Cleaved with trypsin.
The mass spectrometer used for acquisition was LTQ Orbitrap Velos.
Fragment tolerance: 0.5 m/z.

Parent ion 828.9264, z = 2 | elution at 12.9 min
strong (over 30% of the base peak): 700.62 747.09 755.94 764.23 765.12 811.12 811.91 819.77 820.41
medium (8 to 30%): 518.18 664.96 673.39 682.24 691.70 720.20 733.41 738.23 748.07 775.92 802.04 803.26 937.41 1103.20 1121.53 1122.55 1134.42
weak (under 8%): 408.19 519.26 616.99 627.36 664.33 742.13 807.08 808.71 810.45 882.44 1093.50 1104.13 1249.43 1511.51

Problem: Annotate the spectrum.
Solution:
408.19	y3
518.18	y4-H2O
673.39	b11-H2O 2+
682.24	b11 2+
700.62	y11 2+
720.20	y6
755.94	b12 2+
764.23	y12 2+
819.77	parent-H2O 2+
937.41	b7
1093.50	a9
1121.53	b9
1122.55	b9 isotope
1134.42	y9
1249.43	b10

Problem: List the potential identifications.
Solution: EQHKREEAIQNFK
Posterior probability: 0.99
Alternatives: none

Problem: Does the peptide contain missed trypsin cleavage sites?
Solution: Total missed: 2 (after K4 and R5).

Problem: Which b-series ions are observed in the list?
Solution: b7, b9, b10, b11 and b12.

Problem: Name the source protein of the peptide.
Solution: Transcription elongation regulator 1 (TCERG1, O14776), residues 892 to 904.

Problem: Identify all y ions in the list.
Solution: y3, y6, y9, y11 and y12.